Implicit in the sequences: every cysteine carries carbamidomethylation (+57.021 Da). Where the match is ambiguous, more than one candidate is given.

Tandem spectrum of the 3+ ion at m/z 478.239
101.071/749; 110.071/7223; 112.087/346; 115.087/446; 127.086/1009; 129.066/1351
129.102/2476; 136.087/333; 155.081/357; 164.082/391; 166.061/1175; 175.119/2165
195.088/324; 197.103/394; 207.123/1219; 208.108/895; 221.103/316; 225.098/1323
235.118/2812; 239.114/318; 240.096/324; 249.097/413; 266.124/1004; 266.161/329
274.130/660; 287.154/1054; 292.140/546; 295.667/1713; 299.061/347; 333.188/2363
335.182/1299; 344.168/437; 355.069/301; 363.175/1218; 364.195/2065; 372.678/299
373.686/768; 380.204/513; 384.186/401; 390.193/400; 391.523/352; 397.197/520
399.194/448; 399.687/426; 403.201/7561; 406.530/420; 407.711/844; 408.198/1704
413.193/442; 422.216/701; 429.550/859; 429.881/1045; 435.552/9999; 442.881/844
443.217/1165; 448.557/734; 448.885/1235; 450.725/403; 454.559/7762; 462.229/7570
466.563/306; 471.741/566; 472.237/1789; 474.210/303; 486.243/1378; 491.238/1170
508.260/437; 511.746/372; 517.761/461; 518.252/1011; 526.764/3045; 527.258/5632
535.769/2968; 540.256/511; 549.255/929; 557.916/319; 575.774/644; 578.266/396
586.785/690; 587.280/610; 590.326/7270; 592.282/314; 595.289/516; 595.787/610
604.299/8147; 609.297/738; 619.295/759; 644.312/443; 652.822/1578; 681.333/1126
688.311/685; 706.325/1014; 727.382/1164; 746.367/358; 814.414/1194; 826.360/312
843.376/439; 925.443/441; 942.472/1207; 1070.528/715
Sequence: AGPHQQSHKESAR
Chance of being right: 99%
Alternatives: nothing close
Modifications: none
Elemental formula: C58H93N23O20
Share of listed intensity explained: 79%
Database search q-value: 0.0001
Protein: Filaggrin (FLG, P20930)
Measured neutral mass: 1431.695 Da
Marked peaks: 435.55 [y11+++]; 604.30 [y10++]; 454.56 [y12+++]; 462.23 [y4]; 403.20 [y10+++]; 590.33 [y5]; 110.07 [Imm-H]; 527.26 [y9-NH3++]; 526.76 [y9-H2O++]; 535.77 [y9++]; 235.12 [internal PH]; 333.19 [y3]; 175.12 [y1]; 364.20 [y6++]; 472.24 [precursor-H2O+++]; 295.67 [y5++]; 652.82 [y11++]; 486.24 [b9++]; 129.07 [b2]; 225.10 [internal SH]; 335.18 [a4]; 207.12 [internal PH-CO]; 363.18 [b4]; 942.47 [y8]; 814.41 [y7]; 491.24 [b5]; 727.38 [y6]; 681.33 [y12++]; 287.15 [y5-NH3++]; 706.33 [b7]; 127.09 [internal GP-CO]; 266.12 [internal HQ]; 208.11 [b3-H2O]; 407.71 [y7++]; 619.30 [b6]; 101.07 [a2]; 1070.53 [y9]; 688.31 [b7-H2O]; 595.79 [y10-NH3++]; 471.74 [y8++]; 292.14 [internal GPH]; 595.29 [y10-H2O++]; 399.19 [y7-NH3++]; 644.31 [y11-NH3++]; 413.19 [b8-H2O++]; 925.44 [y8-NH3]; 843.38 [b8]; 578.27 [internal PHQQS]; 197.10 [internal SH-CO]; 155.08 [internal GP]; 112.09 [Imm-R-NH3]; 266.16 [internal HK]; 826.36 [b8-NH3]; 474.21 [b5-NH3]

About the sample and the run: The biological material was derived from Homo sapiens. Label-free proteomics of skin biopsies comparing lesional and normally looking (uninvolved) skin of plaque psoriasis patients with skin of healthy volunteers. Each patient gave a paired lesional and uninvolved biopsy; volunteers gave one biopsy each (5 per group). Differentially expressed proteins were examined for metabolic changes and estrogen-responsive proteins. Sample details: material: healthy skin; clinical group: healthy volunteer. Enzyme: trypsin. MS/MS on Q Exactive, fragmentation by HCD.